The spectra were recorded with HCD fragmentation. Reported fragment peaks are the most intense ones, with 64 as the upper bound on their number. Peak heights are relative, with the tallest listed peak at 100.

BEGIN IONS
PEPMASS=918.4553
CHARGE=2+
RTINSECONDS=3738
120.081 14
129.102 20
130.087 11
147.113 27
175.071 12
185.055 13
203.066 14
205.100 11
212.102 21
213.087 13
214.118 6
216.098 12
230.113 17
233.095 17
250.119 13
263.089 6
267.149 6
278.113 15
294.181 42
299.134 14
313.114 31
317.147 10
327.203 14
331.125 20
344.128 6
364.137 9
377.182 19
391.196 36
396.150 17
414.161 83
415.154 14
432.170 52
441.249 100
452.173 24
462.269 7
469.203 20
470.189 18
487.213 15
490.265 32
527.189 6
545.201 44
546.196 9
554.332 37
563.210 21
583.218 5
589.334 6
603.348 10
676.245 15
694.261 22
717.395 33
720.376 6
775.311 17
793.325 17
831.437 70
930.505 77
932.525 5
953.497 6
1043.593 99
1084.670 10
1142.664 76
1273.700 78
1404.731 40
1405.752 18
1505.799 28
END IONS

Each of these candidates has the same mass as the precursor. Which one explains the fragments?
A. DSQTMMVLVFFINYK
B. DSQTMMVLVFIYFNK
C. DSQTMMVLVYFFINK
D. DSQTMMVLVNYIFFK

Option D. The b and y ion matches total 14 for A, 14 for B, 14 for C and 18 for D.

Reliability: almost certain
Peak identities:
120.081 → Imm-F
129.102 → y1-H2O
130.087 → y1-NH3
147.113 → y1
175.071 → a2
185.055 → b2-H2O
203.066 → b2
205.100 → TM-CO internal
212.102 → QT-H2O internal
214.118 → VN internal
216.098 → SQ internal
230.113 → QT internal
233.095 → TM internal
250.119 → NY-CO internal
263.089 → MM internal
278.113 → NY internal
294.181 → y2
299.134 → SQT-H2O internal
313.114 → b3-H2O
317.147 → SQT internal
327.203 → LVN internal
331.125 → b3
364.137 → TMM internal
377.182 → VNY internal
391.196 → NYI internal
414.161 → b4-H2O
432.170 → b4
441.249 → y3
490.265 → LVNY internal
545.201 → b5-H2O
554.332 → y4
563.210 → b5
676.245 → b6-H2O
694.261 → b6
717.395 → y5
775.311 → b7-H2O
793.325 → b7
831.437 → y6
930.505 → y7
1043.593 → y8
1142.664 → y9
1273.700 → y10
1404.731 → y11
1505.799 → y12